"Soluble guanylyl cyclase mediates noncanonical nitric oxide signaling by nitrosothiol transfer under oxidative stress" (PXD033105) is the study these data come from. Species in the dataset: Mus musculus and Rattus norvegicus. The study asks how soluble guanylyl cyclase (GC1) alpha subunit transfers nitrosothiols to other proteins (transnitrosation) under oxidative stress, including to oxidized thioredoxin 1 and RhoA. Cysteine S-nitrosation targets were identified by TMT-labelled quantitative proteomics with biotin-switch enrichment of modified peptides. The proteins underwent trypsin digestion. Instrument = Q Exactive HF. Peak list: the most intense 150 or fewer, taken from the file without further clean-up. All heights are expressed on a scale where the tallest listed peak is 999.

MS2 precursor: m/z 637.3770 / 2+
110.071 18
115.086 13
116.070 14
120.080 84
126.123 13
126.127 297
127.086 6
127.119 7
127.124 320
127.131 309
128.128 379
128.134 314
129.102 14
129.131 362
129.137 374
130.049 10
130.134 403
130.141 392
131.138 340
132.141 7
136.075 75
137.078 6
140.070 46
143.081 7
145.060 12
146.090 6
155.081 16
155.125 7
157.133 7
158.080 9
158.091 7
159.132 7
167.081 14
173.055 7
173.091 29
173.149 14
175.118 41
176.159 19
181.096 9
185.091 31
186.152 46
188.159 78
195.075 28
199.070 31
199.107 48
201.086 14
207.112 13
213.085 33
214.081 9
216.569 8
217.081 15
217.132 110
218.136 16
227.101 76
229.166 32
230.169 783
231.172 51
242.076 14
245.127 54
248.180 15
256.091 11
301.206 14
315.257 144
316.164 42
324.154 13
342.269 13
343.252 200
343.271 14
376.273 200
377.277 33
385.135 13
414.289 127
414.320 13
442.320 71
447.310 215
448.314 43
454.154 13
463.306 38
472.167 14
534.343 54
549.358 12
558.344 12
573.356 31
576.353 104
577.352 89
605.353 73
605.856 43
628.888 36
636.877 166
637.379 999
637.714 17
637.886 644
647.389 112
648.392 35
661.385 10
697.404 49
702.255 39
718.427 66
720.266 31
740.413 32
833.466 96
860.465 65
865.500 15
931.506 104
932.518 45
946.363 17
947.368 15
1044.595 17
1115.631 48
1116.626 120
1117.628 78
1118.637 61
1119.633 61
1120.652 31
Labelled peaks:
376.27 → y1
463.31 → y2
534.34 → y3
697.40 → y4
860.47 → y5
931.51 → y6
343.25 → b1
414.29 → b2
740.41 → b4
315.26 → a1
549.36 → a3
637.38 → parent^2+
136.08 → Y immonium
230.17 → whole tag
126.12 → reporter ion
126.13 → reporter ion
127.12 → reporter ion
127.12 → reporter ion
127.13 → reporter ion
128.13 → reporter ion
128.13 → reporter ion
129.13 → reporter ion
129.14 → reporter ion
130.13 → reporter ion
130.14 → reporter ion
131.14 → reporter ion
132.14 → reporter ion iso1
137.08 → Y immonium iso1
231.17 → whole tag iso1
377.28 → y1 iso1
637.89 → parent^2+ iso1
Top hit: (tmt)-IAYYASK(tmt) (very high, 99%)
Modified residues: a TMT 6/10/11-plex tag on the N-terminus and a TMT 6/10/11-plex tag on K7
Mass error: -7.0 ppm
Explained intensity: 70%
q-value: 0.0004